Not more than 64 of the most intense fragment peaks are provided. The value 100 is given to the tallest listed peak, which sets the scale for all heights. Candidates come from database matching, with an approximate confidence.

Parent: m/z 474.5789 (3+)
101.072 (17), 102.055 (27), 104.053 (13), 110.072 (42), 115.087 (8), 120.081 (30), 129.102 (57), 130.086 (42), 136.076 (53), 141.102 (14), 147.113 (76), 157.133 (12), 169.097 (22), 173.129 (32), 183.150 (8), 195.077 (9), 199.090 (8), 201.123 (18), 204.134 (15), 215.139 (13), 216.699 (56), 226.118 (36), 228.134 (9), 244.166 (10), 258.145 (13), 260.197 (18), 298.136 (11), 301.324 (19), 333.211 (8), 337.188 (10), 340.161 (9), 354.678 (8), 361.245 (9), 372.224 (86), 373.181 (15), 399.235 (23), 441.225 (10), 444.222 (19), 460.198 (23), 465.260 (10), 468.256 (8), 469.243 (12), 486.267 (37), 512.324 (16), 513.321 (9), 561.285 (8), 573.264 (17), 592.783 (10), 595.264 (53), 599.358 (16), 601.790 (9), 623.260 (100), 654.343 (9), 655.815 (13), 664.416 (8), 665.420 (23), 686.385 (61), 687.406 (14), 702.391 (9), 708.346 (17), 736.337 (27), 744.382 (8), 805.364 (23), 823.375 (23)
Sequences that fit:
- ERACYLSINPQK 99%
Mods: none | Calculated mass: 1420.7133 Da | Explained intensity: 60% | Bond coverage: 7 of 11 | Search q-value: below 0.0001
Ions assigned: b5 (623.26), y3 (372.22), y1 (147.11), y6 (686.39), y1-H2O (129.10), a5 (595.26), immonium Y (136.08), y1-NH3 (130.09), y4 (486.27), PQ internal (226.12), LS-CO internal (173.13), a1 (102.06), b6 (736.34), b4 (460.20), b7-H2O (805.36), b7 (823.38), LS internal (201.12), immonium Q (101.07), a6 (708.35), y5 (599.36), y2-NH3 (258.15), y4-NH3 (469.24), b3-NH3 (340.16), IN internal (228.13), y4-H2O (468.26)

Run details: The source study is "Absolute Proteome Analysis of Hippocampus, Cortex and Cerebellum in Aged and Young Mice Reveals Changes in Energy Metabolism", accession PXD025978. The sample derives from Mus musculus. Experimental condition: strain: C57BL/10J; extract: SDS lysate, MED FASP LysC and trypsin digest. Digestion: trypsin. For these measurements the instrument was Q Exactive HF and fragmentation was done by HCD.